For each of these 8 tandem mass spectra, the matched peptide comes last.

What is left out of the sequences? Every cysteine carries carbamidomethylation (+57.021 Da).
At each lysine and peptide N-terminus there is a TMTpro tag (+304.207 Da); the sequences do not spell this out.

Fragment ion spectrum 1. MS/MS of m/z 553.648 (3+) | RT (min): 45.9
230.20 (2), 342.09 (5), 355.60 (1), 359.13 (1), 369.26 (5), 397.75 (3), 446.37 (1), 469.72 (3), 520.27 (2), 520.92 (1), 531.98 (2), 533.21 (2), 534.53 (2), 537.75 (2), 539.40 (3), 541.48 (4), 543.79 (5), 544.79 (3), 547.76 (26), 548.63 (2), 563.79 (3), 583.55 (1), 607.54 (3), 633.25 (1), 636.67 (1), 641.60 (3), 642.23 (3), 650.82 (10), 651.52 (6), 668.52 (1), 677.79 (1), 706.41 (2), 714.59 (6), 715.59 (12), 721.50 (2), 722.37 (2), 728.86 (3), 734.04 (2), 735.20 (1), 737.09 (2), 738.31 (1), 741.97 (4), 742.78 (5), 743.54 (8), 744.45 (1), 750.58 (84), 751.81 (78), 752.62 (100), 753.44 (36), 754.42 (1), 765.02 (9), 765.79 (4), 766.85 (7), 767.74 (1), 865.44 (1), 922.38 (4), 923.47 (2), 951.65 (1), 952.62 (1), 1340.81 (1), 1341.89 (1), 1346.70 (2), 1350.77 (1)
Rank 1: KGGSTSSSPSR
Posterior probability: 90%
Lower-ranked matches: none
Elemental formula: C56[13C]14H121N17[15N]4O24
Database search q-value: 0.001
Precursor neutral mass: 1657.922 Da
Labelled peaks: y3-NH3 = 342.09 | b1 2+ = 369.26 | b2 2+ = 397.75 | b4 2+ = 469.72 | b5 2+ = 520.27 | y5 = 533.21 | precursor-H2O 3+ = 547.76 | b6 2+ = 563.79 | b7 2+ = 607.54 | b8 2+ = 650.82 | b10-H2O 2+ = 734.04 | b10 2+ = 742.78 | y10 = 922.38 | y10 isotope = 923.47

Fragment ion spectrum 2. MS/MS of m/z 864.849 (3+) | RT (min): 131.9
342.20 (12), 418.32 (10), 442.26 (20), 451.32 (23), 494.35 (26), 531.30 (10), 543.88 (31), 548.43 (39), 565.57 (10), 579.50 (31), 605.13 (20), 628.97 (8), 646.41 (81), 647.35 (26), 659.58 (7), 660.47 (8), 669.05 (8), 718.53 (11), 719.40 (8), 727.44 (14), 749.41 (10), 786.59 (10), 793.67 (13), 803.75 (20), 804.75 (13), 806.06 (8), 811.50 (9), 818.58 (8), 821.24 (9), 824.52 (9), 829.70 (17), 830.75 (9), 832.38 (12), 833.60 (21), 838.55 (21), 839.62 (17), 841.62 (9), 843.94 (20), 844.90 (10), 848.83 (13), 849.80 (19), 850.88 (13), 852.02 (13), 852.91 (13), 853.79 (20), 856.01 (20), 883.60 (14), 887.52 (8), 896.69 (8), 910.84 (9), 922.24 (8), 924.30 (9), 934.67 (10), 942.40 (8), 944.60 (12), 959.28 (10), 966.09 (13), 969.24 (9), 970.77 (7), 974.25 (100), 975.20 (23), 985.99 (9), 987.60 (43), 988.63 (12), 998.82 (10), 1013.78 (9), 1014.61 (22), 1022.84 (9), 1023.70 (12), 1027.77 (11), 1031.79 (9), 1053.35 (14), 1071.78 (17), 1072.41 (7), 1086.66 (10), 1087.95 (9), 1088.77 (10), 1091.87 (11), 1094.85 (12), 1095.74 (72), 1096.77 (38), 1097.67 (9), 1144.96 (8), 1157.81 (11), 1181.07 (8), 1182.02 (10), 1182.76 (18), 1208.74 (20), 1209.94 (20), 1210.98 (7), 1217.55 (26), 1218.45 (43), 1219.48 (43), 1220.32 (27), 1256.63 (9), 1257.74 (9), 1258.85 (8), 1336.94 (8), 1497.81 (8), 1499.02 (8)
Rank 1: LLDPEDVAVQLPDKK
Posterior probability: 99%
Lower-ranked matches: none
Elemental formula: C99[13C]21H201N21[15N]6O34
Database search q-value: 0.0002
Precursor neutral mass: 2591.525 Da
Labelled peaks: b1 = 418.32 | y1 = 451.32 | b2 = 531.30 | b7 2+ = 543.88 | y4 2+ = 548.43 | b8 2+ = 579.50 | y5 2+ = 605.13 | b9 2+ = 628.97 | b3 = 646.41 | b3 isotope = 647.35 | y6 2+ = 669.05 | y7 2+ = 718.53 | b11 2+ = 749.41 | y9 2+ = 803.75 | y2 = 883.60 | y12 2+ = 974.25 | b6 = 987.60 | b6 isotope = 988.63 | y3 = 998.82 | y13 2+ = 1031.79 | b14 2+ = 1071.78 | b7 = 1086.66 | y4 = 1095.74 | y4 isotope = 1096.77 | b8 = 1157.81 | y5 = 1208.74 | b9 = 1256.63 | b9 isotope = 1257.74 | y6 = 1336.94 | b11 = 1497.81

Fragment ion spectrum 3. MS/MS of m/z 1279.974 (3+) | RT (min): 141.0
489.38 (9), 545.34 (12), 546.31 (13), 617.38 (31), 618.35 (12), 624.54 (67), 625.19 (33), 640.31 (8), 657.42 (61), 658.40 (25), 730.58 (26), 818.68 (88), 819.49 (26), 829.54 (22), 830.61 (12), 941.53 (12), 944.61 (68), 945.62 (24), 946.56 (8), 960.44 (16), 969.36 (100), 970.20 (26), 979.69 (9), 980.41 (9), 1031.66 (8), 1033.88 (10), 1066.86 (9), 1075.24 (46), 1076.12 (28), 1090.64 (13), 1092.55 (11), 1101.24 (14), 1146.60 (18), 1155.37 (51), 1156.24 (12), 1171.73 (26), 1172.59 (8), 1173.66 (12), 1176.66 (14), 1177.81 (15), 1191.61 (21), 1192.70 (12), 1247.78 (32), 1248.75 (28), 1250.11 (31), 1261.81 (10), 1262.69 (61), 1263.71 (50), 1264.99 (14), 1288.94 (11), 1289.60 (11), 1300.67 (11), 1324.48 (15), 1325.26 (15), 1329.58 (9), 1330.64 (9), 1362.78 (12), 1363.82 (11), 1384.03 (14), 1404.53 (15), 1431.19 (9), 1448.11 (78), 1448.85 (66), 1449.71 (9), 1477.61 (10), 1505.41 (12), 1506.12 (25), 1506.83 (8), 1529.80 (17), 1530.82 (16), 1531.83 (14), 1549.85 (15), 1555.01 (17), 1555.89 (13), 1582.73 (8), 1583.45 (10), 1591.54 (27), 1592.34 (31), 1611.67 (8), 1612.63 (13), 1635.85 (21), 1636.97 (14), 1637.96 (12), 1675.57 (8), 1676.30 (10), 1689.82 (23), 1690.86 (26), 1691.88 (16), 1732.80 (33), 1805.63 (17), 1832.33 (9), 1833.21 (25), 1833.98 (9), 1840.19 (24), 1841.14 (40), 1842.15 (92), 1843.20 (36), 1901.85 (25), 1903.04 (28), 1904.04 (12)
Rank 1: ALGALVDSCAPGLCPDWDSWDASKPVTNAR
Posterior probability: 99%
Lower-ranked matches: none
Elemental formula: C155[13C]14H263N41[15N]4O52S2
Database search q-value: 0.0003
Precursor neutral mass: 3836.900 Da
Labelled peaks: b2 = 489.38 | y7 2+ = 545.34 | b3 = 546.31 | b4 = 617.38 | b4 isotope = 618.35 | y9 2+ = 624.54 | y6-NH3 = 640.31 | y6 = 657.42 | y6 isotope = 658.40 | b5 = 730.58 | y12 2+ = 818.68 | b6 = 829.54 | b6 isotope = 830.61 | b7 = 944.61 | b7 isotope = 945.62 | b8 = 1031.66 | y16 2+ = 1075.24 | y17 2+ = 1155.37 | b9-H2O = 1173.66 | y8 = 1176.66 | b9 = 1191.61 | b9 isotope = 1192.70 | y9 = 1247.78 | y9 isotope = 1248.75 | b10 = 1262.69 | b10 isotope = 1263.71 | y20 2+ = 1288.94 | y21 2+ = 1324.48 | y10 = 1362.78 | y10 isotope = 1363.82 | y22 2+ = 1404.53 | y23 2+ = 1448.11 | y24 2+ = 1505.41 | b13 = 1529.80 | y25 2+ = 1555.01 | b24 2+ = 1591.54 | y26 2+ = 1611.67 | y12 = 1635.85 | y12 isotope = 1636.97 | y28 2+ = 1675.57 | b14 or b26 2+ = 1689.82

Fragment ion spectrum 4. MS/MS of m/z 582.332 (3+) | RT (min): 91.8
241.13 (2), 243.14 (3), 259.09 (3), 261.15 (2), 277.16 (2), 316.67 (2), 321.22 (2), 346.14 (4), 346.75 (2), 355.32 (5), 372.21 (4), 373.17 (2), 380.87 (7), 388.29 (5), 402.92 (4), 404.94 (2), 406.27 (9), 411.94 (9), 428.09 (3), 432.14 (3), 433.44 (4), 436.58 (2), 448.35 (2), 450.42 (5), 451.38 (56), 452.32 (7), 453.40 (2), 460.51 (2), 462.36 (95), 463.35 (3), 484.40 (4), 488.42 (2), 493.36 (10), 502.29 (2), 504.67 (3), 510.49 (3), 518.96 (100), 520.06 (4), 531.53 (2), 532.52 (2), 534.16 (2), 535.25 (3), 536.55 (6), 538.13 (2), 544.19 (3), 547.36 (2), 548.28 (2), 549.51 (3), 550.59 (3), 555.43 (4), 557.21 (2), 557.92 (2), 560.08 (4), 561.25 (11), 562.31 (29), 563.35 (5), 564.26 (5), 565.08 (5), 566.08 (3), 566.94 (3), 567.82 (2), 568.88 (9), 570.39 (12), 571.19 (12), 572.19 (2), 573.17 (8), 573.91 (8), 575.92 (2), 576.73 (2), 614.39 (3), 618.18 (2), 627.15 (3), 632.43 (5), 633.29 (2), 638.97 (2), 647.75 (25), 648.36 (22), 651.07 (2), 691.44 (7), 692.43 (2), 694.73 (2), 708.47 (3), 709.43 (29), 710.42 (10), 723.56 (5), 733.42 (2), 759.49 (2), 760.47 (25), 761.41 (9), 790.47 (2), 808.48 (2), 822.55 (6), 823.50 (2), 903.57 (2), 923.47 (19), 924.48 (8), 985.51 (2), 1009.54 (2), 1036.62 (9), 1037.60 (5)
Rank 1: QQAQYLEEK
Posterior probability: 99%
Lower-ranked matches: none
Elemental formula: C65[13C]14H127N15[15N]4O24
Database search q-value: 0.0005
Precursor neutral mass: 1743.974 Da
Labelled peaks: y4 2+ = 411.94 | y1 = 451.38 | y1 isotope = 452.32 | b5 2+ = 462.36 | y5 2+ = 493.36 | b6 2+ = 518.96 | b2 = 561.25 | y2-H2O = 562.31 | b3-H2O = 614.39 | b3 = 632.43 | b3 isotope = 633.29 | b8 2+ or y8-H2O 2+ = 647.75 | y3-H2O = 691.44 | y3 = 709.43 | y3 isotope = 710.42 | b4 = 760.47 | b4 isotope = 761.41 | y4 = 822.55 | y4 isotope = 823.50 | b5 = 923.47 | b5 isotope = 924.48 | b6 = 1036.62 | b6 isotope = 1037.60

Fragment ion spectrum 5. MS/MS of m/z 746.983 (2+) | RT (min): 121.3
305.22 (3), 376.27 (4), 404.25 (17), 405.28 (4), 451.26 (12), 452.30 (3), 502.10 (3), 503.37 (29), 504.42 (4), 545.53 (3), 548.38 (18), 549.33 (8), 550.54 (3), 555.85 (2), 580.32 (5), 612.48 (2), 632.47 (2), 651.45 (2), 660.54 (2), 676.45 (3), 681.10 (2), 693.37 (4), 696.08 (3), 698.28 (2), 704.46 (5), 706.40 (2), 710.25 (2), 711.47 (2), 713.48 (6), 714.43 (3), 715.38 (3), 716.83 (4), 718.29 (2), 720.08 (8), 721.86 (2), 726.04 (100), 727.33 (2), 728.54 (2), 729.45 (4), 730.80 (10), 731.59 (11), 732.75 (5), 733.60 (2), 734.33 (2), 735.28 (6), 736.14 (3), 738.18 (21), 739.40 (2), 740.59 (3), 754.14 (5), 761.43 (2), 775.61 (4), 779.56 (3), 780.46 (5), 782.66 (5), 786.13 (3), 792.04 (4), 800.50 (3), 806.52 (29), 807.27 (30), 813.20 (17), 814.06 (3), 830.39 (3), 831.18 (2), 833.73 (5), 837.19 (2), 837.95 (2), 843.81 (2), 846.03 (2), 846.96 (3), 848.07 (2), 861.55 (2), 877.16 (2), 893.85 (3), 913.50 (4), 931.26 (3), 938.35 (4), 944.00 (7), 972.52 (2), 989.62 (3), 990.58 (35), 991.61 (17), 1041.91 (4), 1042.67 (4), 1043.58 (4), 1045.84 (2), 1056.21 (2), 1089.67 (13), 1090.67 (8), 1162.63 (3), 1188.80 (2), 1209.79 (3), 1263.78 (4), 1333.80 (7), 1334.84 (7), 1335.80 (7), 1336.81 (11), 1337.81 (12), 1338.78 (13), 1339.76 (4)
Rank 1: VVPLSLEK
Posterior probability: 99%
Lower-ranked matches: none
Elemental formula: C57[13C]14H123N11[15N]4O18
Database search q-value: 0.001
Precursor neutral mass: 1491.951 Da
Labelled peaks: a1 = 376.27 | b1 = 404.25 | b1 isotope = 405.28 | y1 = 451.26 | y1 isotope = 452.30 | b2 = 503.37 | b2 isotope = 504.42 | y2 = 580.32 | y3 = 693.37 | b4 = 713.48 | b4 isotope = 714.43 | precursor-H2O 2+ = 738.18 | y4 = 780.46 | b5 = 800.50 | b6 = 913.50 | y6 = 990.58 | y6 isotope = 991.61 | b7 = 1042.67 | y7 = 1089.67 | y7 isotope = 1090.67

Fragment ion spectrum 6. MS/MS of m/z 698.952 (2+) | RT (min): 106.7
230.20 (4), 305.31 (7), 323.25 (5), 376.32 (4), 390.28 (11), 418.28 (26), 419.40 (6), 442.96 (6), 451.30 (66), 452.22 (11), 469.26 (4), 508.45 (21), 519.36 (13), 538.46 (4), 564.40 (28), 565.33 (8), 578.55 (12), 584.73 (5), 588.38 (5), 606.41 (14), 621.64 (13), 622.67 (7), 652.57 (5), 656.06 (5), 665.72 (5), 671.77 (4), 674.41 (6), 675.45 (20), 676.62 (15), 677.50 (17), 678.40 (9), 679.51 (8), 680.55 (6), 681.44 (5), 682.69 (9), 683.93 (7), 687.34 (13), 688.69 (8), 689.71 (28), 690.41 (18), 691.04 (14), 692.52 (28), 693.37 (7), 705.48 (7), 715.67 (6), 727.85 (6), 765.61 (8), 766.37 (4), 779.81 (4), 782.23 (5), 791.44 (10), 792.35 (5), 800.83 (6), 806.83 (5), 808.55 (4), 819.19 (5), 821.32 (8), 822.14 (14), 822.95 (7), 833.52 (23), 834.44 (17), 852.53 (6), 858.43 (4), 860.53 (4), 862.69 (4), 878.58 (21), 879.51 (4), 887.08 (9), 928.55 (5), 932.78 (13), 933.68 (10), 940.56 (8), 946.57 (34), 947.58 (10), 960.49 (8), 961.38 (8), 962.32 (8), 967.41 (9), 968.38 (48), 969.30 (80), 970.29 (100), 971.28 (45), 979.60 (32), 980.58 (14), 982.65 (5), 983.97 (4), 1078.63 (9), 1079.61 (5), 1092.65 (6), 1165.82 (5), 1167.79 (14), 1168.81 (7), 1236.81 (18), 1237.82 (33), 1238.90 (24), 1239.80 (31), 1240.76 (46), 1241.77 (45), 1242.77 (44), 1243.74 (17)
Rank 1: LTSVQIK
Posterior probability: 99%
Lower-ranked matches: none
Elemental formula: C51[13C]14H115N11[15N]4O17
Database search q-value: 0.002
Precursor neutral mass: 1395.889 Da
Labelled peaks: a1 = 390.28 | b1 = 418.28 | b1 isotope = 419.40 | y1 = 451.30 | y1 isotope = 452.22 | b2 = 519.36 | y2 = 564.40 | y2 isotope = 565.33 | b3-H2O = 588.38 | b3 = 606.41 | y3-H2O = 674.41 | y3-NH3 = 675.45 | b4-H2O = 687.34 | y3 = 692.52 | y3 isotope = 693.37 | b4 = 705.48 | y4 = 791.44 | y4 isotope = 792.35 | b5 = 833.52 | y5-H2O = 860.53 | y5 = 878.58 | y5 isotope = 879.51 | b6-H2O = 928.55 | b6 = 946.57 | b6 isotope = 947.58 | y6 = 979.60 | y6 isotope = 980.58

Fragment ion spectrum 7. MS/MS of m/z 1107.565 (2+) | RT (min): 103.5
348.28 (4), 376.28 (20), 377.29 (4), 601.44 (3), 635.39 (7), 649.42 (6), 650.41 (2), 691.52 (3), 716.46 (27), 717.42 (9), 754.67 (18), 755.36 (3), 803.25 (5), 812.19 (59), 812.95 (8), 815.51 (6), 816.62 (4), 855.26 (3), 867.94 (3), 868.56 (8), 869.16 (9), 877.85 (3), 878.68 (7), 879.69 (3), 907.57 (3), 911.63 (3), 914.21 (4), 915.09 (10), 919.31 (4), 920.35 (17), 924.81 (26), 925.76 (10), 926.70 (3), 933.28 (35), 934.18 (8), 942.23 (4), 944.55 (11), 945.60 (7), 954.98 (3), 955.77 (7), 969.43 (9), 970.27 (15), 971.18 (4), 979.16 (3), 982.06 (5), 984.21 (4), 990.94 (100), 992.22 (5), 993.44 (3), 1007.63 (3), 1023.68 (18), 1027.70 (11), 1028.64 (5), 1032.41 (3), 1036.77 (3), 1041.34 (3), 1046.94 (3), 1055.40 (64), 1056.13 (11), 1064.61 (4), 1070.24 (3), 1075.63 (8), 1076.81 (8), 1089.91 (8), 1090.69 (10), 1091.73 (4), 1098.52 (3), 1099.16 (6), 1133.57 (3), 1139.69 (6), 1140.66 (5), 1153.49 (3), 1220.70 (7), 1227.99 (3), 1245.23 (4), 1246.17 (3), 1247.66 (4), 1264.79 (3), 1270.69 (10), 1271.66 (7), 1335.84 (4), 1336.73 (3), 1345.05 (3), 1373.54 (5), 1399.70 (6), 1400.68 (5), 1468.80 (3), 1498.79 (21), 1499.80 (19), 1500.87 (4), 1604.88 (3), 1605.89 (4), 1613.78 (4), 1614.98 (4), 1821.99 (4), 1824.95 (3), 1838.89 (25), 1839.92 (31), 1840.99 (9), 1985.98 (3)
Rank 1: APQDVEMKDLEDES
Posterior probability: 99%
Lower-ranked matches: none
Elemental formula: C81[13C]14H154N18[15N]4O35S
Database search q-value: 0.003
Precursor neutral mass: 2213.115 Da
Labelled peaks: a1 = 348.28 | b1 = 376.28 | b1 isotope = 377.29 | b3 = 601.44 | b4 = 716.46 | b4 isotope = 717.42 | b8 2+ = 754.67 | b9 2+ = 812.19 | b5 = 815.51 | b5 isotope = 816.62 | b10 2+ = 868.56 | y13 2+ = 920.35 | b11 2+ = 933.28 | b6 = 944.55 | b6 isotope = 945.60 | b12 2+ = 990.94 | b13 2+ = 1055.40 | b7 = 1075.63 | y7 = 1139.69 | y7 isotope = 1140.66 | y8 = 1270.69 | y8 isotope = 1271.66 | y9 = 1399.70 | y9 isotope = 1400.68 | y10 = 1498.79 | y10 isotope = 1499.80 | b9-H2O = 1604.88 | b9-NH3 = 1605.89 | y11 = 1613.78 | y13 = 1838.89 | y13 isotope = 1839.92

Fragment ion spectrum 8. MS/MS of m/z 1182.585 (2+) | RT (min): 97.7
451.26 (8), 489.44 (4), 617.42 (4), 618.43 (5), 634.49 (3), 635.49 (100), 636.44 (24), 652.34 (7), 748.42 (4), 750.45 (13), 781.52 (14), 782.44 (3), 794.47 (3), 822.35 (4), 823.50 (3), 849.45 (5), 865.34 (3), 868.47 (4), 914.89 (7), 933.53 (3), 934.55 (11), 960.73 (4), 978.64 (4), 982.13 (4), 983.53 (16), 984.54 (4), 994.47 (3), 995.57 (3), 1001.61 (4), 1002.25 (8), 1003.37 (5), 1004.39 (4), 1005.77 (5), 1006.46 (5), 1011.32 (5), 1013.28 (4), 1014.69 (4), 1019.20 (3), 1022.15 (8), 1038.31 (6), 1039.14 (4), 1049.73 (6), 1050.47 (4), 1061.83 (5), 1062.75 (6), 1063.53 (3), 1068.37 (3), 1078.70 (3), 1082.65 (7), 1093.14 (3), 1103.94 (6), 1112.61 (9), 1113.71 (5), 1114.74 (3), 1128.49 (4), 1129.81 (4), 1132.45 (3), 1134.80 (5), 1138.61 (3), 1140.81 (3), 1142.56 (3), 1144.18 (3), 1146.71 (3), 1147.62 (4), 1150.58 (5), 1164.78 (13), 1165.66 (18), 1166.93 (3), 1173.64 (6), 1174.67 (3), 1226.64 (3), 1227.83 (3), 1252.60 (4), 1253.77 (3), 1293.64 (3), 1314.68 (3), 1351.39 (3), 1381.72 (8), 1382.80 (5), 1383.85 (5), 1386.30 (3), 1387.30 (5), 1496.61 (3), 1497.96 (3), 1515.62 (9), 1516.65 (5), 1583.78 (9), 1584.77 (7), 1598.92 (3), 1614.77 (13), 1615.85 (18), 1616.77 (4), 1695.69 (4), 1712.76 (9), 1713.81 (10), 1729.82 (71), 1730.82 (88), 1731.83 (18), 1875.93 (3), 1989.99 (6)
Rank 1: ALYESDENCEVDPSK
Posterior probability: 99%
Lower-ranked matches: none
Elemental formula: C88[13C]14H160N20[15N]4O37S
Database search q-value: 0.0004
Precursor neutral mass: 2363.155 Da
Labelled peaks: y1 = 451.26 | b2 = 489.44 | y3-H2O = 617.42 | y3-NH3 = 618.43 | b3-H2O = 634.49 | y3 = 635.49 | y3 isotope = 636.44 | b3 = 652.34 | y4 = 750.45 | b4 = 781.52 | b4 isotope = 782.44 | y5 = 849.45 | b5 = 868.47 | y6 = 978.64 | b6 = 983.53 | b6 isotope = 984.54 | b7 = 1112.61 | b7 isotope = 1113.71 | y7 = 1138.61 | precursor-H2O 2+ = 1173.64 | b8 = 1226.64 | y8 = 1252.60 | y8 isotope = 1253.77 | y9 = 1381.72 | y9 isotope = 1382.80 | b10 = 1515.62 | b10 isotope = 1516.65 | y11 = 1583.78 | y11 isotope = 1584.77 | b11 = 1614.77 | y12-NH3 = 1695.69 | y12 = 1712.76 | y12 isotope = 1713.81 | b12 = 1729.82 | b12 isotope = 1730.82 | y13 = 1875.93

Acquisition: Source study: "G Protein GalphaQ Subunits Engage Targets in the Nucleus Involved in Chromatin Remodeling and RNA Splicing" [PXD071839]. Species sampled: Homo sapiens. Sample details: strain: HEK293A; material: cells; extract: streptavidin pulldown of biotinylated proteins; multiplexed conditions: Galphaq(Q209L)-TurboID, Galphaq(wild type)-TurboID, TurboID-CaaX control. Proteolysis was carried out with trypsin. Mass spectrometer Orbitrap Fusion, fragmentation CID. Fragment masses are of low resolution, good to about 0.5 m/z.